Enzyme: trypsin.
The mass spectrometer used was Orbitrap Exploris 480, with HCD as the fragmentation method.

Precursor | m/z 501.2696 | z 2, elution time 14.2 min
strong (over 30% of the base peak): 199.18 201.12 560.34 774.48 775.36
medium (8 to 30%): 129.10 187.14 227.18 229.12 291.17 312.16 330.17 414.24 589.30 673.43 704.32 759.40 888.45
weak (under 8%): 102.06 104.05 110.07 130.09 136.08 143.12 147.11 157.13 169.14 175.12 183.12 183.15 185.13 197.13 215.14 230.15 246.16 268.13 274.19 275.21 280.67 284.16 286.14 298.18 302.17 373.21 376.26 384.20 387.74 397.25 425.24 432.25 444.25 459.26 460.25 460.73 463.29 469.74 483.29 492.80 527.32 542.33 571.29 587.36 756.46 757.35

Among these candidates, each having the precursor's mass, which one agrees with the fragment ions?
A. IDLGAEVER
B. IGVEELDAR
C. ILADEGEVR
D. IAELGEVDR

C.

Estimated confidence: near certain
Ion assignments: 102.06 [immonium E] | 175.12 [y(1)] | 199.18 [a(2)] | 227.18 [b(2)] | 268.13 [int GEV-H2O] | 274.19 [y(2)] | 286.14 [int GEV] | 460.25 [y(4)] | 571.29 [y(5)-H2O] | 589.30 [y(5)] | 704.32 [y(6)] | 757.35 [y(7)-H2O] | 775.36 [y(7)] | 888.45 [y(8)]
Likely interfering peptide: DLTIPSTKK (2+, m/z 501.80): 147.11 [y(1)] | 229.12 [b(2)] | 275.21 [y(2)] | 330.17 [b(3)] | 376.26 [y(3)] | 463.29 [y(4)] | 560.34 [y(5)] | 673.43 [y(6)] | 774.48 [y(7)]